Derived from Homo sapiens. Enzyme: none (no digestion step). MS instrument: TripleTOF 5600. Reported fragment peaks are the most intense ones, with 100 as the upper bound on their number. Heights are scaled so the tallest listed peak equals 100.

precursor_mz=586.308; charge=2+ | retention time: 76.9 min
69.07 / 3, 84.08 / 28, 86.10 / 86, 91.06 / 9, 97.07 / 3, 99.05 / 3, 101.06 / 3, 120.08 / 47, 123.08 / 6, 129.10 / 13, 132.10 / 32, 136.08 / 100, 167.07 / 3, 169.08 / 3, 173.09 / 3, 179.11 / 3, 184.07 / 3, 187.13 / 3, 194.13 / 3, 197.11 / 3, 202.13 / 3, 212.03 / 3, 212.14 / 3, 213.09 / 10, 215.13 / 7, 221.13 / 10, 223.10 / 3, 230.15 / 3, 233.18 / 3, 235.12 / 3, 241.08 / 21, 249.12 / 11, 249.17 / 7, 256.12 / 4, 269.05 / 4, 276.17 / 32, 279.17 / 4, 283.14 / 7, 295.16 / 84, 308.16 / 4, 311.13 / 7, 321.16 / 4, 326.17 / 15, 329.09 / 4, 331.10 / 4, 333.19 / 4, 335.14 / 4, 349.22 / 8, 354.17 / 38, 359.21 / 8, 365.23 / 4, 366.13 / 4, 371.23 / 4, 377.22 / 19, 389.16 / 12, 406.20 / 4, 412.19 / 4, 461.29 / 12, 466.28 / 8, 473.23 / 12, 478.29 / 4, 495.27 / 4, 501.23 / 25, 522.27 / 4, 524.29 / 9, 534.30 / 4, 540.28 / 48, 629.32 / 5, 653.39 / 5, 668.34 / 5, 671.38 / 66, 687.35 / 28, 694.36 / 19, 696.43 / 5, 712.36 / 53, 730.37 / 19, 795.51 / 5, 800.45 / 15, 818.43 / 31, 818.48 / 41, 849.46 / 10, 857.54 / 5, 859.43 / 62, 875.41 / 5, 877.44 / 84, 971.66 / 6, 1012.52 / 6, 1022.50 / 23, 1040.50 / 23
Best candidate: [Gln->pyro-Glu]-QEIFKTFYL
Estimated probability: 99%
Mods: cyclisation to pyroglutamate on the N-terminus | Elemental formula: C59H82N10O15 | Share of listed intensity explained: 69% | Cleavages seen: 7 of 8 | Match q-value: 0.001 | Observed mass: 1170.601 Da
Labelled peaks:
  136.08 Y immonium
  295.16 y2
  877.44 b7
  671.38 y5
  859.43 b7-H2O
  712.36 b6-H2O
  540.28 internal KTFY
  120.08 F immonium
  354.17 b3
  276.17 internal FK
  132.10 y1
  818.43 y6
  84.08 K-NH3 immonium
  501.23 b4
  1040.50 b8
  1022.50 b8-H2O
  241.08 b2
  377.22 internal FKT
  730.37 b6
  800.45 y6-H2O
  326.17 a3
  473.23 a4
  249.12 internal TF
  221.13 internal TF-CO
  213.09 a2
  466.28 y7²⁺
  311.13 internal FY
  283.14 internal FY-CO
  1012.52 a8
  653.39 y5-H2O
  629.32 b5
  522.27 y8-NH3²⁺
  412.19 internal TFY
  230.15 internal KT
  212.14 internal KT-H2O